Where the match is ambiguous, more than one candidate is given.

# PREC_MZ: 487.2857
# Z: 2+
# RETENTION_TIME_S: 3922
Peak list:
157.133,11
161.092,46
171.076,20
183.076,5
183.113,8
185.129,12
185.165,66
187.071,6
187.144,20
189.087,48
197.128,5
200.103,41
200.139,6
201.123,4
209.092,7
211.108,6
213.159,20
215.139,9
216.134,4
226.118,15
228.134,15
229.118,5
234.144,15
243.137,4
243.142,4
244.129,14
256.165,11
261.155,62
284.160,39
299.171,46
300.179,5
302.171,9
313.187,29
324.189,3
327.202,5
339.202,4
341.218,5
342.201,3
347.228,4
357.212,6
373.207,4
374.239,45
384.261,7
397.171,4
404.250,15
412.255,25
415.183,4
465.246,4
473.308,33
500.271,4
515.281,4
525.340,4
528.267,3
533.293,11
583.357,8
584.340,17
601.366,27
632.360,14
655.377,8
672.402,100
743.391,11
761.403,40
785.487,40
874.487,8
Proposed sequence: STIAQVLNK - near certain
PTMs: none; Formula: C42H76N12O14; Monoisotopic mass: 972.5604 Da; Matched intensity: 69%; Bonds covered: 6 of 8; From protein: Sec translocon accessory complex subunit YajC (yajC, Q5LR10); Organism: Ruegeria pomeroyi; Precursor neutral mass: 972.557 Da
What each peak is: y2 = 261.155, y3 = 374.239, y4 = 473.308, y5 = 601.366, y6 = 672.402, y7 = 785.487, b2 = 189.087, b3 = 302.171, b4 = 373.207, y2-NH3 = 244.129, y3-NH3 = 357.212, y5-NH3 = 584.340, y6-NH3 = 655.377, b2-H2O = 171.076, b3-H2O = 284.160, a2 = 161.092, int. IA-CO = 157.133, int. IA = 185.129, int. TI-CO = 187.144, int. TI-H2O = 197.128, int. AQ = 200.103, int. QV-CO = 200.139, int. TI = 215.139, int. QV = 228.134, int. AQV = 299.171, int. IAQ = 313.187, int. VLN = 327.202, int. QVL = 341.218, int. IAQV = 412.255
Another precursor seems to contribute: VIEVEGLSK (2+, m/z 487.28): b2 = 213.159, y2 = 234.144, b3 = 342.201, y3 = 347.228, y4 = 404.250, y5 = 533.293, y6 = 632.360, y7 = 761.403, y8 = 874.487

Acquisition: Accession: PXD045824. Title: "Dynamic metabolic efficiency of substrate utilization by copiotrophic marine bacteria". Species in the dataset: Alteromonas macleodii and Ruegeria pomeroyi DSS-3. Two copiotrophic marine bacteria, Ruegeria pomeroyi DSS-3 and Alteromonas macleodii MIT1002, were grown in batch culture on glucose, acetate, or both at equal carbon equivalents. Growth, uptake, respiration and gene and protein expression were followed through the growth cycle to understand determinants of bacterial growth and carbon use efficiency. Proteomes of biological triplicates were measured by label-free LC-MS/MS. Proteins were digested with trypsin. Mass spectrometer used: Orbitrap Fusion.